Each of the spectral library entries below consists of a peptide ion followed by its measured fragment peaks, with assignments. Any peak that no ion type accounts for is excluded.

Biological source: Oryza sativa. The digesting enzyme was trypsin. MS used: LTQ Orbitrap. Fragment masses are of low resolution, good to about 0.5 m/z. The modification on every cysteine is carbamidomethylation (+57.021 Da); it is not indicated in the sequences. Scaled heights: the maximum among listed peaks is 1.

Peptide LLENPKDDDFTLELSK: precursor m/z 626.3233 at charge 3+
476.4=0.036 "y4"
520.8=0.025 "b9++"
690.5=0.109 "y6"
704.8=0.102 "y12++"
761.3=0.111 "y13++"
816.9=0.219 "y14-H2O++"
826.2=1.000 "y14++"
1040.5=0.034 "b9"
Chance of being right: 0.99

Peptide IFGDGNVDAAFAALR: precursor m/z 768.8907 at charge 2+
359.4=0.068 "y3"
430.4=0.172 "y4"
577.4=0.189 "y5"
587.3=0.101 "b6-NH3"
639.0=0.147 "y13++"
648.5=0.250 "y6"
685.4=0.075 "b7-H2O"
686.2=0.275 "b7-NH3"
703.3=0.225 "b7"
712.4=0.313 "y14++"
719.5=0.303 "y7"
801.4=0.075 "b8-NH3"
818.4=0.101 "b8"
834.4=1.000 "y8"
835.5=0.144 "y8 isotope"
933.8=0.158 "y9"
1047.6=0.354 "y10"
1104.6=0.395 "y11"
1105.6=0.082 "y11 isotope"
1219.7=0.083 "y12"
1276.7=0.229 "y13"
Chance of being right: 0.99